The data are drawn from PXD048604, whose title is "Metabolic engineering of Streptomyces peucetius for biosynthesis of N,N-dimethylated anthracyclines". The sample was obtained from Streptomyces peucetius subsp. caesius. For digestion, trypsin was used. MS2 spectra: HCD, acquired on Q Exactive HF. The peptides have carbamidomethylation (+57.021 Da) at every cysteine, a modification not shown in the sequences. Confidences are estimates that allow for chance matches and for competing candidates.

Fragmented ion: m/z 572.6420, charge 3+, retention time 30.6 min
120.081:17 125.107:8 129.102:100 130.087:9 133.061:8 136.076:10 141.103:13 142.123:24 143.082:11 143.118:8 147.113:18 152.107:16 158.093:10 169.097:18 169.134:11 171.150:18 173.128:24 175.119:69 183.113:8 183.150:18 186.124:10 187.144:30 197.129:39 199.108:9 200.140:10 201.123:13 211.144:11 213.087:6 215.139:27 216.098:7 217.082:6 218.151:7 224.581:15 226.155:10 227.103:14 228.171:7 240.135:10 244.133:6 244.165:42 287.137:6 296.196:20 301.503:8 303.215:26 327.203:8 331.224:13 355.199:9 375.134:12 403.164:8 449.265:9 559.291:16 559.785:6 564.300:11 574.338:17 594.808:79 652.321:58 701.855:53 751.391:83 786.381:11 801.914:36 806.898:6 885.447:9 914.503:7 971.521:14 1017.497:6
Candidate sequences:
* LTVVDATNVQQESRR (confidence 99%)
Elemental formula: C70H122N24O26; Monoisotopic mass: 1714.8962 Da; Mass error: +4.6 ppm; Matched intensity: 50%; Order not fixed by the main ion series: T7-S13
Peak annotations:
y13^2	751.391
y10^2	594.808
y1	175.119
y11^2	652.321
y12^2	701.855
b2-18	197.129
y14^2	801.914
a2	187.144
b2	215.139
internal-TV-28	173.128
b3-18	296.196
y9^2	559.291
internal-TV	201.123
y2	331.224
y6-17	786.381
y1-17	158.093
y7-17	885.447
internal-TV-18	183.113
internal-TN	216.098
internal-ATN	287.137
internal-ES	217.082